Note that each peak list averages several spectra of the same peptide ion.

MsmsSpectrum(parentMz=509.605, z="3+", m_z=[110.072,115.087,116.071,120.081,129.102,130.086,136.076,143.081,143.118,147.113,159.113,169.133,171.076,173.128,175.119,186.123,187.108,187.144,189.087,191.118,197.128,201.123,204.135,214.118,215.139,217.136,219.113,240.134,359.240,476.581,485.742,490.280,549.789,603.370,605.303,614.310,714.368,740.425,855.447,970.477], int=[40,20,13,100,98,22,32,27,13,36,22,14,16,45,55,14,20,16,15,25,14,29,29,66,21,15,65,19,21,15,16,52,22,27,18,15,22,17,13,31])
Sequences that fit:
#1 VSLEKN(+0.98)DHLMLAR	almost certain, 99%
Formula: C65H111N19O21S; Monoisotopic mass: 1525.7923 Da; Backbone bonds with an ion: 11 of 12; Organism: Escherichia coli; Order taken from the database: L11-A12
Fragment ions: imm(H) at 110.072; a2 at 159.113; y1 at 175.119; b2 at 187.108; y3 at 359.240; y12+++ at 476.581; y8++ at 485.742; y4 at 490.280; y9++ at 549.789; y5 at 603.370; y10-H2O++ at 605.303; y10++ at 614.310; y12++ at 714.368; y6 at 740.425; y7 at 855.447; y8 at 970.477

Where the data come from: Derived from Escherichia coli. The method of fragmentation was HCD.